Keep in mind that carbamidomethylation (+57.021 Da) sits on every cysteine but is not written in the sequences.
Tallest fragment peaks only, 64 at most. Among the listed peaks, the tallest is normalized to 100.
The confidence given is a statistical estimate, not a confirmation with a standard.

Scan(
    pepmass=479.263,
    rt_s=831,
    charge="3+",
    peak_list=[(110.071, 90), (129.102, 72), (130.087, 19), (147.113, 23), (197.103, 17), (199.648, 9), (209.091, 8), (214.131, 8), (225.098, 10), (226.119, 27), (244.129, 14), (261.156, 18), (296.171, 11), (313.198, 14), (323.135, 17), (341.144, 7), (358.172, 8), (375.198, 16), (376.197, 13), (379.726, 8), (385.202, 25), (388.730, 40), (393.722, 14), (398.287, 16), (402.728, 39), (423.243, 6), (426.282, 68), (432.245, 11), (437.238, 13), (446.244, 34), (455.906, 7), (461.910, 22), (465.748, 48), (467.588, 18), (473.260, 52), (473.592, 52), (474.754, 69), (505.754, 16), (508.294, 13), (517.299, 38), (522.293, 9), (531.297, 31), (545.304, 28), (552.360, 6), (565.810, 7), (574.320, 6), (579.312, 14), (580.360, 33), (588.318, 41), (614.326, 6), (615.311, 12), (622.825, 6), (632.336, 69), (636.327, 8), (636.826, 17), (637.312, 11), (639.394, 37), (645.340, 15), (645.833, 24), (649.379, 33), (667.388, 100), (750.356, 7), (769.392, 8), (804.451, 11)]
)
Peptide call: GRVIPGSHSGINNK
Est. probability: 99%
Could also be: none
Measured neutral mass: 1434.767 Da
Order taken from the database: G1-R2, P5-G6
Fragment matches: [(147.113, "y1"), (261.156, "y2"), (375.198, "y3"), (545.304, "y5"), (632.336, "y6"), (769.392, "y7"), (385.202, "y7(2+)"), (505.754, "y10(2+)"), (214.131, "b2"), (313.198, "b3"), (426.282, "b4"), (580.360, "b6"), (667.388, "b7"), (804.451, "b8"), (402.728, "b8(2+)"), (446.244, "b9(2+)"), (474.754, "b10(2+)"), (531.297, "b11(2+)"), (588.318, "b12(2+)"), (645.340, "b13(2+)"), (129.102, "y1-H2O"), (130.087, "y1-NH3"), (244.129, "y2-NH3"), (358.172, "y3-NH3"), (614.326, "y6-H2O"), (615.311, "y6-NH3"), (376.197, "y7-H2O(2+)"), (197.103, "b2-NH3"), (296.171, "b3-NH3"), (649.379, "b7-H2O"), (393.722, "b8-H2O(2+)"), (437.238, "b9-H2O(2+)"), (465.748, "b10-H2O(2+)"), (522.293, "b11-H2O(2+)"), (579.312, "b12-H2O(2+)"), (636.826, "b13-NH3(2+)"), (398.287, "a4"), (552.360, "a6"), (639.394, "a7"), (473.260, "precursor-H2O(3+)"), (473.592, "precursor-NH3(3+)"), (225.098, "internal-SH"), (110.071, "H immonium")]

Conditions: Sample conditions: run type: standard. Fragmentation: HCD. The sample consists of synthetic peptides.